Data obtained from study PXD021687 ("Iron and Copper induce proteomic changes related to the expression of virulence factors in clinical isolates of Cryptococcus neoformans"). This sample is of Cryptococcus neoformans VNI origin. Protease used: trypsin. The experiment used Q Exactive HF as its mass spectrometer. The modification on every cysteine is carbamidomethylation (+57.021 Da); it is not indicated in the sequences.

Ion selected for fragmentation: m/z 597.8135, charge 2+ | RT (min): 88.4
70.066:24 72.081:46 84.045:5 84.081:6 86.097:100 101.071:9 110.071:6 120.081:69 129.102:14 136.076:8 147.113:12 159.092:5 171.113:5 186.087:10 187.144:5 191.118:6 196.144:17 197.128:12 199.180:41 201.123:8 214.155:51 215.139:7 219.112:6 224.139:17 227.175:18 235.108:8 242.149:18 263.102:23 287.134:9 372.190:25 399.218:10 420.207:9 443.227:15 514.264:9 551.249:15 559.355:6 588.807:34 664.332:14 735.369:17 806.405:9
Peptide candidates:
1. QIFAALMSADK, 0.99
Modified residues: none; Monoisotopic mass: 1193.6114 Da; Precursor mass error: +0.8 ppm; Bonds covered: 7 of 10; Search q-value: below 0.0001; Protein: Mannose-6-phosphate isomerase (CNAG_04312, J9VS07); Precursor neutral mass: 1193.612 Da
Fragment assignments: Q-NH3 immonium (84.045), K-NH3 immonium (84.081), L/I immonium (86.097), a1 (101.071), F immonium (120.081), y1-H2O (129.102), y1 (147.113), int. FA-CO (191.118), a2 (214.155), int. FA (219.112), b2-H2O (224.139), b2 (242.149), b3-NH3 (372.190), y4 (420.207), b4-NH3 (443.227), b5-NH3 (514.264), y5 (551.249), precursor-H2O++ (588.807), y6 (664.332), y7 (735.369), y8 (806.405)